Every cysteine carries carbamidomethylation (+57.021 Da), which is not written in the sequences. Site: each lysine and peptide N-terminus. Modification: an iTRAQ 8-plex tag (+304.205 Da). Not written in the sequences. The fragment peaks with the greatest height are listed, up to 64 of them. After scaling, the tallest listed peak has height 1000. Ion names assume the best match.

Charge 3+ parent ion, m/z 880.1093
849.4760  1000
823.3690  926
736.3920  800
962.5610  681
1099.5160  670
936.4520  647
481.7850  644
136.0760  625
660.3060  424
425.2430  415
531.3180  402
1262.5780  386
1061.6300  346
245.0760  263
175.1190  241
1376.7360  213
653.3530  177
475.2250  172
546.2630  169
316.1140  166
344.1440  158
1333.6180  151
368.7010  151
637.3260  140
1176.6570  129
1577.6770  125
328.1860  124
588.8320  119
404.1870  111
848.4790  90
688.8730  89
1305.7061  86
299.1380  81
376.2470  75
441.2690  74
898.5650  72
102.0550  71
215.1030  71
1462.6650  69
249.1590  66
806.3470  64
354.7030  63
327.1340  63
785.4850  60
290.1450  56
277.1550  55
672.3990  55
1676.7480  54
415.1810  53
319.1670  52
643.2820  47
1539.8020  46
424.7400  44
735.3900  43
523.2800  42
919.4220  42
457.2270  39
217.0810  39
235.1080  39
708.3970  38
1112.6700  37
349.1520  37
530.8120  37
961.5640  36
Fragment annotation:
102.0550 → imm. E
136.0760 → imm. Y
175.1190 → y1
215.1030 → internal-VD
217.0810 → internal-DE-CO
235.1080 → internal-AY
245.0760 → internal-DE
249.1590 → internal-YL-CO
277.1550 → internal-YL
290.1450 → y2
299.1380 → internal-YY-CO
316.1140 → internal-DEA
327.1340 → internal-YY
328.1860 → internal-LVD
344.1440 → internal-VDE
349.1520 → internal-YNA
376.2470 → b1
404.1870 → y3
415.1810 → internal-VDEA
441.2690 → internal-LLVD
457.2270 → internal-LVDE
475.2250 → y4
523.2800 → b2
546.2630 → y5
637.3260 → b4
643.2820 → y6-NH3
660.3060 → y6
672.3990 → b5-CH4SO
708.3970 → a5
736.3920 → b5
785.4850 → b6-CH4SO
806.3470 → y7-NH3
823.3690 → y7
849.4760 → b6
898.5650 → b7-CH4SO
919.4220 → y8-NH3
936.4520 → y8
962.5610 → b7
1061.6300 → b8
1099.5160 → y9
1176.6570 → b9
1262.5780 → y10
1305.7061 → b10
1333.6180 → y11
1376.7360 → b11
1462.6650 → y12
1539.8020 → b12
1577.6770 → y13
1676.7480 → y14
First choice: AM[Oxidation]GGVLLVDEAYYLYNAANDR
ID confidence: 0.99
Molecular formula: C110[13C]7H180N29[15N]O37S | Monoisotopic mass: 2637.3052 Da | Mass error: +0.3 ppm | Bonds covered: 19 of 20 | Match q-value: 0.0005 | Species: Phaeodactylum tricornutum | Observed mass: 2637.306 Da | Residues whose order the peaks leave open: none

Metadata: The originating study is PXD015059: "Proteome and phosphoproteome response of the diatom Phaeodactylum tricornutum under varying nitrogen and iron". Species of origin: Phaeodactylum tricornutum. Experimental condition: material: cells. The protease here was trypsin. Spectra were acquired on LTQ Orbitrap Velos.